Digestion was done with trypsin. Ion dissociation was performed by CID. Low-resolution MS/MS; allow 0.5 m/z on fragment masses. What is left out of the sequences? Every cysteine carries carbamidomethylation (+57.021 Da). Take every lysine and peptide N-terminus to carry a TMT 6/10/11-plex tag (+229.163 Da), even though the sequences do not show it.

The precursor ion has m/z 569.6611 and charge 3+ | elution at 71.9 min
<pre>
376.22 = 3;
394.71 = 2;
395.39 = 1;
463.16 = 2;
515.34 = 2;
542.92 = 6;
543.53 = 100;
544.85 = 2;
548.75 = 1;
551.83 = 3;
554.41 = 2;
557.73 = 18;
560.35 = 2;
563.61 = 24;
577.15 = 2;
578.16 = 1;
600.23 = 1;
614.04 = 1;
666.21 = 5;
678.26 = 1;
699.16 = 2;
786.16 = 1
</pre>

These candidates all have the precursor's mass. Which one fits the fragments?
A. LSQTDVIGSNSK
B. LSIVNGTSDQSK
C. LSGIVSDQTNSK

Option C.

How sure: confident
Labelled peaks:
376.22,y1
463.16,y2
577.15,y3
699.16,b5
666.21,b11++
563.61,precursor-H2O+++
578.16,y3 M+1